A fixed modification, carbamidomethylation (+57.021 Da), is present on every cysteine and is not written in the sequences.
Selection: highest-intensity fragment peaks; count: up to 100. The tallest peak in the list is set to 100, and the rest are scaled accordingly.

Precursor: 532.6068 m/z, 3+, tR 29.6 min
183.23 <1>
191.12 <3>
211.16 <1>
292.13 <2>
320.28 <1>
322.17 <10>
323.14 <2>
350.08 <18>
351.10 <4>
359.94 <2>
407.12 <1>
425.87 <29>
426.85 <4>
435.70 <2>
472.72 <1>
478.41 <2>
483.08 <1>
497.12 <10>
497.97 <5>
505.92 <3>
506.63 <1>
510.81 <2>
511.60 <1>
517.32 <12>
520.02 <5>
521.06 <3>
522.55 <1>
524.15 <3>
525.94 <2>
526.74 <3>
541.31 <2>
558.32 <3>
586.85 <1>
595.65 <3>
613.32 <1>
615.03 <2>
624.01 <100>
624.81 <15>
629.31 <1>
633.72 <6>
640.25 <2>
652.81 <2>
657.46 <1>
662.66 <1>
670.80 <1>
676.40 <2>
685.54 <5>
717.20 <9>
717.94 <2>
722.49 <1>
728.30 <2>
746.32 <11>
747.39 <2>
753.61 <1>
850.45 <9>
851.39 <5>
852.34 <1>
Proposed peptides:
#1 YWGEPIPIVHCPK (99%)
Theoretical neutral mass: 1594.7966 Da
Matched intensity: 62%
Measured neutral mass: 1594.799 Da
Annotation:
| m/z | ion |
|---|---|
| 850.45 | y7 |
| 425.87 | y7(2+) |
| 595.65 | y10(2+) |
| 624.01 | y11(2+) |
| 717.20 | y12(2+) |
| 350.08 | b2 |
| 746.32 | b6 |
| 524.15 | y4-NH3 |
| 322.17 | a2 or y8(3+) |
| 526.74 | prec-H2O(3+) |
| 351.10 | b2 13C |
| 747.39 | b6 13C |
| 851.39 | y7 13C |

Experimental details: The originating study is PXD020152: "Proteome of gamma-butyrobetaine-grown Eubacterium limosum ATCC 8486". The sample under study is from Eubacterium limosum. Recorded for this sample: strain: ATCC 8486; genome: CP019962.1; material: cells; treatment: gamma-butyrobetaine as growth substrate; dose: 50 mM; medium: defined anaerobic low salt medium. The proteins were cleaved with trypsin. Instrument = Orbitrap Fusion. Fragment masses are of low resolution, good to about 0.5 m/z.